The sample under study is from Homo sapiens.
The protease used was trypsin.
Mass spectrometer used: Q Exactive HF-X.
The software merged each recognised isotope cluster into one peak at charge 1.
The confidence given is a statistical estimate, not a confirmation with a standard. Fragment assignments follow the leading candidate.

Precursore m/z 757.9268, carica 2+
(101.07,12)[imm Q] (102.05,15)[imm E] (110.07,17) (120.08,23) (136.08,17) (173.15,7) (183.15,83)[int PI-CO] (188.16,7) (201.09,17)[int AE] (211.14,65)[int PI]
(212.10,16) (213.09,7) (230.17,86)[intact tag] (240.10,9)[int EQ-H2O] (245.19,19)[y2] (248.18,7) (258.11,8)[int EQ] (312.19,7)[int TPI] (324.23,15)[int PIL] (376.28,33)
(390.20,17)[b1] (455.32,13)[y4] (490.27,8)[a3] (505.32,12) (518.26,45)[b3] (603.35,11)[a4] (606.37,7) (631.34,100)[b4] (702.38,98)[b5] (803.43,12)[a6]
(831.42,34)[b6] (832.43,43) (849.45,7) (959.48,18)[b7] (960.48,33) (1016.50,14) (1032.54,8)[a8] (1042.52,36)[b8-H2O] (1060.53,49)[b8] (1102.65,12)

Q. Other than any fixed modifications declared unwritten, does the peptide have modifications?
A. Yes, it bears a TMT 6/10/11-plex tag on the N-terminus and carbamidomethylation on C1.

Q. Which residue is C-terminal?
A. Leucine or isoleucine, i.e. L/I.

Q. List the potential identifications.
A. [TMT6plex]-C[Carbamidomethyl]GAIAEQTPILL [confident, 99%]

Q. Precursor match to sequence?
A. From the calculated m/z, 757.9261, an error of +0.9 ppm follows.

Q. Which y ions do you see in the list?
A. y2 and y4.

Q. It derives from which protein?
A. Leucine-rich PPR motif-containing protein, mitochondrial (LRPPRC, P42704), residues 1277 to 1288.